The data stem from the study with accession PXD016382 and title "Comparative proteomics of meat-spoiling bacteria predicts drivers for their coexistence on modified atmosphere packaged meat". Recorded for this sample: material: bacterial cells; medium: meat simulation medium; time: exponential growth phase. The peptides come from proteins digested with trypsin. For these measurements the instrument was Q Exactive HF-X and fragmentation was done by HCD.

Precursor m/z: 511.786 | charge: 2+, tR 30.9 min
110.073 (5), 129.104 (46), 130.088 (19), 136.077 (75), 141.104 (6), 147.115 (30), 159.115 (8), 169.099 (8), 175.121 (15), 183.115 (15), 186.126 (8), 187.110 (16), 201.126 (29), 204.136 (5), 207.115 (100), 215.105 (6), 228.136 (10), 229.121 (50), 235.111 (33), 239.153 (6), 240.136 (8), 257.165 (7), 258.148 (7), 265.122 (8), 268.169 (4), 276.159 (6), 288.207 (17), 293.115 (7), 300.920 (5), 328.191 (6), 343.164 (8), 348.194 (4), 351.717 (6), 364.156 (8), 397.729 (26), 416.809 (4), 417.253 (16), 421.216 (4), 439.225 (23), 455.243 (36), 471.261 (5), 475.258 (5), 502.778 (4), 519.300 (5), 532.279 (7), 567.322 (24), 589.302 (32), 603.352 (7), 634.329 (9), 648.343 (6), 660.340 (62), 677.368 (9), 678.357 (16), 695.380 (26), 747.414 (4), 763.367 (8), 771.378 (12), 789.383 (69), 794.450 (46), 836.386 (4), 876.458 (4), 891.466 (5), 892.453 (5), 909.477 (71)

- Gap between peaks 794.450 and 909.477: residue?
  The observed gap, 115.027, agrees with the residue mass of aspartate (D), 115.027.

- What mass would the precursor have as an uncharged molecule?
  1021.557 Da [(m/z − 1.00728) × 2].

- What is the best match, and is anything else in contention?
  IDVQKYEK
Assignment confidence: firm, 99%

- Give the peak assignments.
  129.104 -> y1-H2O; 130.088 -> y1-NH3; 136.077 -> imm(Y); 147.115 -> y1; 187.110 -> DV-CO internal; 201.126 -> a2; 215.105 -> DV internal; 228.136 -> VQ internal; 229.121 -> b2; 257.165 -> QK internal; 258.148 -> y2-H2O; 265.122 -> YE-CO internal; 276.159 -> y2; 293.115 -> YE internal; 328.191 -> b3; 343.164 -> DVQ internal; 348.194 -> y5++; 397.729 -> y6++; 421.216 -> y3-H2O; 439.225 -> y3; 455.243 -> y7++; 471.261 -> DVQK internal; 502.778 -> prec-H2O++; 519.300 -> VQKY internal; 567.322 -> y4; 677.368 -> y5-H2O; 678.357 -> y5-NH3; 695.380 -> y5; 747.414 -> b6; 794.450 -> y6; 876.458 -> b7; 891.466 -> y7-H2O; 892.453 -> y7-NH3; 909.477 -> y7
Another precursor seems to contribute: AYEAGDEIR, 2+, precursor 512.25. Ions: 175.121 -> y1; 235.111 -> b2; 288.207 -> y2; 364.156 -> b3; 417.253 -> y3; 532.279 -> y4; 589.302 -> y5; 660.340 -> y6; 789.383 -> y7